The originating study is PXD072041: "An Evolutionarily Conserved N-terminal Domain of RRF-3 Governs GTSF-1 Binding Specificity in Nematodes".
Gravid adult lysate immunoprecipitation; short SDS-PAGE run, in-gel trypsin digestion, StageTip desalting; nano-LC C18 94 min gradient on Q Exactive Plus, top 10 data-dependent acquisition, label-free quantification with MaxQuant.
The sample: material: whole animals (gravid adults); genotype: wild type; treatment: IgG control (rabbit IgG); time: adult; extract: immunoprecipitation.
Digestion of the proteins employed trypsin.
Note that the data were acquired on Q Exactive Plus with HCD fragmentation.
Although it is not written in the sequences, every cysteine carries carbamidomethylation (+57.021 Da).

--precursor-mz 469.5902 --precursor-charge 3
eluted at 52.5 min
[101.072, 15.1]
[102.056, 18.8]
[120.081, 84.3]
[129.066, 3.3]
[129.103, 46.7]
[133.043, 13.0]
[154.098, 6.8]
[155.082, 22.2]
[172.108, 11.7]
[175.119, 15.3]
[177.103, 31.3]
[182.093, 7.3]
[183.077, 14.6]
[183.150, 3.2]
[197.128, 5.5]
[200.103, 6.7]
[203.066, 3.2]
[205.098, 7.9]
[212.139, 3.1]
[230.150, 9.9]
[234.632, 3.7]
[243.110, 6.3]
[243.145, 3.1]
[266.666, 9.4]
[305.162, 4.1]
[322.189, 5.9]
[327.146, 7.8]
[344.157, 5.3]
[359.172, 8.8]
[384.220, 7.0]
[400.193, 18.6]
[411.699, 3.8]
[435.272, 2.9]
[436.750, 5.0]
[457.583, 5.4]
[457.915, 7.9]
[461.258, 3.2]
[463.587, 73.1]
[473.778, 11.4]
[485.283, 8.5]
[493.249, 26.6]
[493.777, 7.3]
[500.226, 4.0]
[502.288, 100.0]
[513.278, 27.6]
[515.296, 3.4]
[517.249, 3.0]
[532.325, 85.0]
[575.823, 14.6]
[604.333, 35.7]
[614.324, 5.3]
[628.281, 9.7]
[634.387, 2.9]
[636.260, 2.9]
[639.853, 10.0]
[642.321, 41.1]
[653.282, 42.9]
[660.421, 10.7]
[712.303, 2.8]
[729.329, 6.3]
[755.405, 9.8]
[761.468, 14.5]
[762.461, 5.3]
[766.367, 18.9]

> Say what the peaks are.
| m/z | ion |
|---|---|
| 502.288 | y9++ |
| 532.325 | y4 |
| 120.081 | F immonium |
| 463.587 | precursor-H2O+++ |
| 604.333 | y11++ |
| 177.103 | internal GF-CO |
| 175.119 | y1 |
| 101.072 | a1 |
| 183.077 | b2-NH3 |
| 575.823 | y10++ |
| 761.468 | y6 |
| 172.108 | a2 |
| 473.778 | y8++ |
| 660.421 | y5 |
| 639.853 | y12++ |
| 230.150 | internal TK |
| 628.281 | b7-H2O |
| 266.666 | y4++ |
| 205.098 | internal GF |
| 182.093 | b2-H2O |
| 493.777 | y9-NH3++ |
| 384.220 | y10+++ |
| 200.103 | b2 |
| 729.329 | b8-H2O |
| 243.110 | internal GGQ |
| 322.189 | y2 |
| 344.157 | internal GGQT |
| 436.750 | y7-NH3++ |
| 305.162 | y2-NH3 |
| 500.226 | b6-H2O |
| 515.296 | y4-NH3 |
| 129.066 | internal AG |
| 212.139 | internal TK-H2O |
| 435.272 | y3 |

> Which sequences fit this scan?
{"QAGFGGQTKPIFR": "almost certain, 99%"}
Likely interfering peptide: RENIEICGNFR (3+), giving b3 400.193, y4 493.249, b4 513.278, b5 642.321, y5 653.282, b6 755.405, y6 766.367